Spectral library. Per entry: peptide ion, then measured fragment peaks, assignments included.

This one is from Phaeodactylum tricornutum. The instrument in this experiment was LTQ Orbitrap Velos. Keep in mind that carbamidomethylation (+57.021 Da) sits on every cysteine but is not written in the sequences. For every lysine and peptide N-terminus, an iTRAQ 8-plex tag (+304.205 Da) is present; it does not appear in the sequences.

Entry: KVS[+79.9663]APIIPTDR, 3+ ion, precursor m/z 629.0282
"145.102","3"
"175.118","21" [y1]
"188.146","8"
"201.184","7"
"203.185","4"
"219.193","8"
"221.193","4"
"314.134","3" [internal PTD]
"368.753","3"
"369.257","19" [b1^2]
"404.790","4"
"418.291","4"
"418.791","9" [b2^2]
"453.300","10" [b3-98^2]
"471.219","4" [y4-17]
"474.822","6"
"488.245","13" [y4]
"488.319","3"
"488.820","19" [b4-98^2]
"537.345","4" [b5-98^2]
"579.893","5"
"590.360","3"
"593.888","11" [b6-98^2]
"596.035","6"
"596.368","100" [parent-98^3]
"601.339","4"
"602.372","6"
"650.431","4" [b7-98^2]
"714.409","3" [y6]
"741.947","20"
"784.955","5"
"811.463","17" [y7]
"811.997","4"
"820.983","3"
"822.505","4"
"822.997","5"
"882.488","3" [y8]
"951.527","7" [y9-98]
"952.514","3"
"1050.599","9" [y10-98]
Match probability: 0.99